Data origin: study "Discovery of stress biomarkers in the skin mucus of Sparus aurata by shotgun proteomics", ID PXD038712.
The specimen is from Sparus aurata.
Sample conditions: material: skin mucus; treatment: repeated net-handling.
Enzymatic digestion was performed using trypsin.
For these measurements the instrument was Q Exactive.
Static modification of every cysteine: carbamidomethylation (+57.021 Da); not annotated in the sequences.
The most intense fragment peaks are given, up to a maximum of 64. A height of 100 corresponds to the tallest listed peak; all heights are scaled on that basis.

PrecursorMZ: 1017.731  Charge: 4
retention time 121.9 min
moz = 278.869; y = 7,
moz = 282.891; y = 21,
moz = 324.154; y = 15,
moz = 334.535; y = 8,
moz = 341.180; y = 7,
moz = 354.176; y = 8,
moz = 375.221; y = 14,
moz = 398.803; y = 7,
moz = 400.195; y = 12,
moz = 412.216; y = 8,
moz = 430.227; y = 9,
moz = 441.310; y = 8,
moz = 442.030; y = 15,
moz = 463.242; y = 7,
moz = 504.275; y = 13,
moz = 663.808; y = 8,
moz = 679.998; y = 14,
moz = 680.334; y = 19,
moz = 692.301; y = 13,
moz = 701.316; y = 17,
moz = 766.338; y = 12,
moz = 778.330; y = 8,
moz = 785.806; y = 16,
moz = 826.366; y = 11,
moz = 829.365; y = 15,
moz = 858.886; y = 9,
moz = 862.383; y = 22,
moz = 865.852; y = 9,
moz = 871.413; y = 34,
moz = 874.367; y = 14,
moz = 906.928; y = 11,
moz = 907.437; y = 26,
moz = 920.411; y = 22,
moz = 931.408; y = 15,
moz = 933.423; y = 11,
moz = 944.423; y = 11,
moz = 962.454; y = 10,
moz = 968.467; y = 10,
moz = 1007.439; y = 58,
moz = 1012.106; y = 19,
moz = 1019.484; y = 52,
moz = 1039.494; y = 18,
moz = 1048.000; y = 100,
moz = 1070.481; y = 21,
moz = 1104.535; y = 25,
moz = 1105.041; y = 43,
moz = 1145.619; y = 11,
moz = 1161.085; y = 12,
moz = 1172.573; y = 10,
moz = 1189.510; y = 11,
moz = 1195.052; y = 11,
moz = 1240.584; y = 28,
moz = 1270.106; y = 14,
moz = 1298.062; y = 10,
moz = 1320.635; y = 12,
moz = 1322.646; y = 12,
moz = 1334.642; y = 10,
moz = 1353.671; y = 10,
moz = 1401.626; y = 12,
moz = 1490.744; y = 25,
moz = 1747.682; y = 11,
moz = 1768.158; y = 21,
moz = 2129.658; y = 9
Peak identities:
| m/z | ion |
|---|---|
| 324.154 | int. PPE |
| 354.176 | int. GPQA |
| 400.195 | b3 |
| 504.275 | y5 |
| 679.998 | y21^3+ |
| 680.334 | y21^3+ M+1 |
| 692.301 | b5 |
| 701.316 | b12^2+ |
| 862.383 | y9 |
| 871.413 | y18^2+ |
| 874.367 | b15^2+ |
| 906.928 | y19^2+ |
| 920.411 | b7 |
| 933.423 | y10 |
| 962.454 | y20-17^2+ |
| 1007.439 | b8 |
| 1019.484 | y21^2+ |
| 1039.494 | y22-17^2+ |
| 1048.000 | y22^2+ |
| 1070.481 | y11 |
| 1104.535 | y23^2+ |
| 1105.041 | y23^2+ M+1 |
| 1161.085 | y24^2+ |
| 1240.584 | y13 |
| 1353.671 | y14 |
| 1401.626 | b12 |
Candidates, best first:
1. YVHYEIDSPPEAEGCLLGPQAGTTELGLHAGDADSNVGK [0.90]
PTMs: only the fixed ones
Precursor neutral mass: 4066.895 Da
Stretches of unproven order: Y1-H3, Y4-E5, I6-D7, P9-A12, E13-C15, P19-Q20, G22-E25, G27-L28, G31-D34, S35-K39